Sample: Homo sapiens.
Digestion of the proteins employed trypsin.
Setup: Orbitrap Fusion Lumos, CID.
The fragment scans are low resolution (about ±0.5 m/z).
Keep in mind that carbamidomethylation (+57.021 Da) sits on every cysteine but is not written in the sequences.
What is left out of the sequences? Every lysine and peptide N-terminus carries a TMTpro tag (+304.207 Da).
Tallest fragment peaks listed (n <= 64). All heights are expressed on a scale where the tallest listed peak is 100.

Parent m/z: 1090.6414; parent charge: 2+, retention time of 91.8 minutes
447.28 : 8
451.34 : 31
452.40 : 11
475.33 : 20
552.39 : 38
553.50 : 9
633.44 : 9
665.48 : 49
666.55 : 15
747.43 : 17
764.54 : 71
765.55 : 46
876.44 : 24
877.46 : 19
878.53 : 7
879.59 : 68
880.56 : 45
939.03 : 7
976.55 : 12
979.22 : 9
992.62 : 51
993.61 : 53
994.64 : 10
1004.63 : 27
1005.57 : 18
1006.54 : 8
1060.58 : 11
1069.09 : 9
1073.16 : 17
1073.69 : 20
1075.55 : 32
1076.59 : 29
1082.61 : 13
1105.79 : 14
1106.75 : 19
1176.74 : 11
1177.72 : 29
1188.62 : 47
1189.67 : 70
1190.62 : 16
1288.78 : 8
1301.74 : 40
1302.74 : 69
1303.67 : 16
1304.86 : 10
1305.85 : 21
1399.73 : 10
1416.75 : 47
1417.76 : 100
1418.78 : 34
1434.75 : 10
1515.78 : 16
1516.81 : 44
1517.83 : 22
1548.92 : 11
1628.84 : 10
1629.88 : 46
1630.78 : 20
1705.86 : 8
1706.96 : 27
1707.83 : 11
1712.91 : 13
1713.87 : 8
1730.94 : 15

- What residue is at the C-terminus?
  K = lysine.

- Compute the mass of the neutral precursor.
  By the relation M = (m/z − 1.00728) × 2, M is 2179.268 Da.

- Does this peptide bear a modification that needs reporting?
  Nope.

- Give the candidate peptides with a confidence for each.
  GIGTNEQAIIDVLTK
Conf.: almost certain, 99%

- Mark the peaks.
  m/z 451.34: y(1)
m/z 552.39: y(2)
m/z 665.48: y(3)
m/z 764.54: y(4)
m/z 879.59: y(5)
m/z 992.62: y(6)
m/z 1105.79: y(7)
m/z 1176.74: y(8)
m/z 1304.86: y(9)
m/z 1705.86: y(13)
m/z 475.33: b(2)
m/z 633.44: b(4)
m/z 747.43: b(5)
m/z 876.44: b(6)
m/z 1004.63: b(7)
m/z 1075.55: b(8)
m/z 1188.62: b(9)
m/z 1301.74: b(10)
m/z 1416.75: b(11)
m/z 1515.78: b(12)
m/z 1628.84: b(13)
m/z 1399.73: b(11)-NH3
m/z 1712.91: b(14)-NH3
m/z 447.28: a(2)
m/z 976.55: a(7)
m/z 452.40: y(1)+i
m/z 666.55: y(3)+i
m/z 880.56: y(5)+i
m/z 1005.57: b(7)+i
m/z 1713.87: b(14)-NH3+i

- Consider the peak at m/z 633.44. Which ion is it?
  The peak at m/z 633.44 belongs to b(4), i.e. the first 4 residues (GIGT), charge 1+.

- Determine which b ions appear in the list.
  b2, b4, b5, b6, b7, b8, b9, b10, b11, b12 and b13.